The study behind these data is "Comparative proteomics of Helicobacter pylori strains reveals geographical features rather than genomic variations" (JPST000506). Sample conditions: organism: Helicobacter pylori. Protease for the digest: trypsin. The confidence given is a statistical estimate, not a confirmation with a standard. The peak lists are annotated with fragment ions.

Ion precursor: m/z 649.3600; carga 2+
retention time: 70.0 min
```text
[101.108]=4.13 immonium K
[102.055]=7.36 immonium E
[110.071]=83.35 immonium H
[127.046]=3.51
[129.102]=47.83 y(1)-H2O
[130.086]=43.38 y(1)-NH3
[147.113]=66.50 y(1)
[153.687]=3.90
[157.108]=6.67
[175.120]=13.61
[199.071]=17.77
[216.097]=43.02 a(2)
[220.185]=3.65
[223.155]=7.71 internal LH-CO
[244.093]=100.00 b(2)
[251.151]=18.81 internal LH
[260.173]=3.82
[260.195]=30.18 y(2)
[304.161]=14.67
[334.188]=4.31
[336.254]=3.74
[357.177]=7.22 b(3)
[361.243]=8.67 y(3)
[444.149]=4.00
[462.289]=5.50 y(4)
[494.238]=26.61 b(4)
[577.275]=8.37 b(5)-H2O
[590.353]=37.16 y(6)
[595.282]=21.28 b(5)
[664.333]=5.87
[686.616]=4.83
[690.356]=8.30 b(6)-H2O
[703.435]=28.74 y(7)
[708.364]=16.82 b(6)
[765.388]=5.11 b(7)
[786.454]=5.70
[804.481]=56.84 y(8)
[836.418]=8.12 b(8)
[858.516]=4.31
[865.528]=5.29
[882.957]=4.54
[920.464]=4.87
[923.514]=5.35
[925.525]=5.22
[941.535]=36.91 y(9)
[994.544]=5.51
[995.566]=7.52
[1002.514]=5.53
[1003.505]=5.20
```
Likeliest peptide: [Carbamidomethyl]-GELHTIGATTLK, moderate or GE[Carbamidomethyl]LHTIGATTLK, very weak
Localization is not certain.